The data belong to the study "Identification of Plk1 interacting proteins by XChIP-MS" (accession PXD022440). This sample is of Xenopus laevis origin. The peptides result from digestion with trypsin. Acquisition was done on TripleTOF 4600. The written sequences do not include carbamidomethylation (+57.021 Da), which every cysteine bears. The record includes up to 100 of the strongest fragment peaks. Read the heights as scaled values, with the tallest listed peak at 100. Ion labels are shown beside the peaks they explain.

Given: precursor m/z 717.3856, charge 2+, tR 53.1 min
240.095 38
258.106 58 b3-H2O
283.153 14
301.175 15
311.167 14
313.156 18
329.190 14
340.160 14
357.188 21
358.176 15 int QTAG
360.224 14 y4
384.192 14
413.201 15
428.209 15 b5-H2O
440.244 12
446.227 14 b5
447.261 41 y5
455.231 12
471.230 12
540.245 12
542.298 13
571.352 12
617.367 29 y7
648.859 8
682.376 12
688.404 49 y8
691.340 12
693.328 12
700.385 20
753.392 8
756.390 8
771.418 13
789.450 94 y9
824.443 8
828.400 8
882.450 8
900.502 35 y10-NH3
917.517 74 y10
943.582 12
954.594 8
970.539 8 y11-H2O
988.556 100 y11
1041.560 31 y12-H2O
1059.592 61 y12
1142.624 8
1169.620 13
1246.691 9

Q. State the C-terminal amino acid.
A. Lysine, written K.

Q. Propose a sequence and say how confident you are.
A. STSVAAQTAGISAAAK
Probability: 99%